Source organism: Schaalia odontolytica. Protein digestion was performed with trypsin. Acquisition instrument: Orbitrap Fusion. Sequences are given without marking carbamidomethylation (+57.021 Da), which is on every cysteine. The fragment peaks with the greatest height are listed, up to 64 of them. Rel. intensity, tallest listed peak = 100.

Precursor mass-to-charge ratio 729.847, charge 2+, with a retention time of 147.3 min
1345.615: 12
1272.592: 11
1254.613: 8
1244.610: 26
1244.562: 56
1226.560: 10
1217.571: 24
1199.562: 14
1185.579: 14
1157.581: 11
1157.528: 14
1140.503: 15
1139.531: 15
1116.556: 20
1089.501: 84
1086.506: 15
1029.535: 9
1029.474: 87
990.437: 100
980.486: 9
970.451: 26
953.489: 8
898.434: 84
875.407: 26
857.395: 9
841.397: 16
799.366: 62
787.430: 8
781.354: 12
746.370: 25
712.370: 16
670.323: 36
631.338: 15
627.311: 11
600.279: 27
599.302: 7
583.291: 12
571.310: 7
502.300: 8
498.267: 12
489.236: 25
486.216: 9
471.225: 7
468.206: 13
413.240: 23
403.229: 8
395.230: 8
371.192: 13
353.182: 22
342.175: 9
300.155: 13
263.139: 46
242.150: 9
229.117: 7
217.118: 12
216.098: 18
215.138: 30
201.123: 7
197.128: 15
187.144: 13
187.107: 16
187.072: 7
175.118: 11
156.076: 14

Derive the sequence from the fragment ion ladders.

Charge 2+ and m/z 729.847 put the neutral mass of the precursor at 1457.679 Da.

y series, C-terminal end first, starting from the mass of water plus a proton (19.018):
y? 395.230: +376.212 = an unresolved gap
y? 583.291: +188.061 = perhaps G + M, or S + T (order unknown)
y? 670.323: +87.032 = S
y? 799.366: +129.043 = E
y? 898.434: +99.068 = V
y? 1029.474: +131.040 = M
y? 1157.528: +128.054 = Q
y? 1244.562: +87.034 = S
y? 1345.615: +101.053 = T
Delta (MH+ - last y): 113.07 = L/I

From these steps alone: LTSQMVES[gap 188.061][gap 376.212]. Mass does not tell L from I, so L stands for either.

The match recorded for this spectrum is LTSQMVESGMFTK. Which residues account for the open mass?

188.061 Da is GM, whose residues add up to 188.062.
376.212 Da is FTK, whose residues add up to 376.211.
Whole peptide: calculated 1457.689 Da, measured 1457.679.

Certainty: 90%
Fragment ions:
a(2) 187.14
b(2)-H2O 197.13
b(2) 215.14
y(3) 395.23
y(5) 583.29
y(6) 670.32
y(7)-H2O 781.35
y(7) 799.37
y(8) 898.43
y(9) 1029.47
y(10)-H2O 1139.53
y(10)-NH3 1140.50
y(10) 1157.53
y(11)-H2O 1226.56
y(11) 1244.56
y(12) 1345.62